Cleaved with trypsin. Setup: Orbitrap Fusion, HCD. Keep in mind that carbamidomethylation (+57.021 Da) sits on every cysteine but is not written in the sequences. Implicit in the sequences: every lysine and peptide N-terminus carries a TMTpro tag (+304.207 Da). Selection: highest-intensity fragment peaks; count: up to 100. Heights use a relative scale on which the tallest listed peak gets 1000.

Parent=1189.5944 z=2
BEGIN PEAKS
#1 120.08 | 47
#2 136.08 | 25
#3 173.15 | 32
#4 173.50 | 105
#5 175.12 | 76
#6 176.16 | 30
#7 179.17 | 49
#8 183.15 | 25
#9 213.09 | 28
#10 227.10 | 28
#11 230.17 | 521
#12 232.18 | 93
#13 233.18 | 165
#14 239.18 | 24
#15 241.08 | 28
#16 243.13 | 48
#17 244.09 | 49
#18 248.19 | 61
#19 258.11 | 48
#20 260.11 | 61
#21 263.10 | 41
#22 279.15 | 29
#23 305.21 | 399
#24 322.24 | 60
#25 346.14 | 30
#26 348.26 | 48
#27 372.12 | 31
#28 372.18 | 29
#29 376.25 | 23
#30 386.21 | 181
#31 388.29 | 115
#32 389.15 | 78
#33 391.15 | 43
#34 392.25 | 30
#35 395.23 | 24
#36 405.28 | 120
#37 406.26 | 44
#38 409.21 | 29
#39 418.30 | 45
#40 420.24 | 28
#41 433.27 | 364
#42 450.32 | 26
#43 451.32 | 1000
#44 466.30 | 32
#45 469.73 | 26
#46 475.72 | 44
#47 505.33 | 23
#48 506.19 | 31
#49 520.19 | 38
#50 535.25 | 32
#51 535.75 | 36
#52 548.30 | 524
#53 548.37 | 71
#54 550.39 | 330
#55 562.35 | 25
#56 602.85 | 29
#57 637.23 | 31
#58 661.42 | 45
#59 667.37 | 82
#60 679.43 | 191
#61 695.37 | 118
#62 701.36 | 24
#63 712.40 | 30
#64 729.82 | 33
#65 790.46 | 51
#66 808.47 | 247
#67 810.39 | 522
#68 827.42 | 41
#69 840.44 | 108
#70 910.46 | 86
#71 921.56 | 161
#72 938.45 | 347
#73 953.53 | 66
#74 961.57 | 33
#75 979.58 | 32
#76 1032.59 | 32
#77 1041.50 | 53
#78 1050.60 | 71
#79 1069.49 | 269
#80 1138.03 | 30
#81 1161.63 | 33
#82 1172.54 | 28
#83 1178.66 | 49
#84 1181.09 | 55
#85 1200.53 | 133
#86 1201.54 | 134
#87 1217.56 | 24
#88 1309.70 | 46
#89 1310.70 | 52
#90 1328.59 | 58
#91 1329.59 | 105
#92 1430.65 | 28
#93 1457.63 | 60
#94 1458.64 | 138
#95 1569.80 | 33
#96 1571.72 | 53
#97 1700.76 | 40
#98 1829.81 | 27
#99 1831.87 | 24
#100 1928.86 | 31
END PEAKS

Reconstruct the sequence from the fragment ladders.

The precursor has m/z 1189.5944 and charge 2+, which gives a neutral mass of 2377.174 Da.

y ions read from the C-terminal end; the starting point is water plus a proton (19.018):
y1 451.32: +432.30 = K(+304.21)
y2 550.39: +99.07 = V
y3 679.43: +129.04 = E
y4 808.47: +129.04 = E
y5 921.56: +113.09 = L/I
y6 1050.60: +129.04 = E
y7 1178.66: +128.06 = Q
y8 1309.70: +131.04 = M
From the final y ion to the full peptide (MH+): 1068.48 = an open gap

In the b series, reading runs from the N-terminus and begins at a proton (1.007):
b1 433.27: +432.26 = Q with the terminal +304.21
b2 548.30: +115.03 = D
b3 695.37: +147.07 = F
b4 810.39: +115.02 = D
b5 938.45: +128.06 = Q
b6 1069.49: +131.04 = M
b7 1200.53: +131.04 = M
b8 1328.59: +128.06 = Q
b9 1457.63: +129.04 = E

This spectrum was matched to QDFDQMMQEIEEVK, which has a computed mass of 2377.179 Da. Caveat: nothing in these steps tells L from I.

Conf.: near certain
Peak annotations:
120.08 → imm. F
243.13 → internal EI
244.09 → internal DQ
258.11 → internal QE
260.11 → internal QM
263.10 → internal DF
305.21 → tag ion
372.18 → internal EIE
389.15 → internal MQE
391.15 → internal QMM
405.28 → a1
433.27 → b1
451.32 → y1
506.19 → internal DFDQ
520.19 → internal MMQE
548.30 → b2
550.39 → y2
661.42 → y3-H2O
667.37 → a3
679.43 → y3
695.37 → b3
790.46 → y4-H2O
808.47 → y4
810.39 → b4
910.46 → a5
921.56 → y5
938.45 → b5
1032.59 → y6-H2O
1041.50 → a6
1050.60 → y6
1069.49 → b6
1161.63 → y7-NH3
1172.54 → a7
1178.66 → y7
1181.09 → p-NH3 2+
1200.53 → b7
1201.54 → b7 isotope
1309.70 → y8
1310.70 → y8 isotope
1328.59 → b8
1457.63 → b9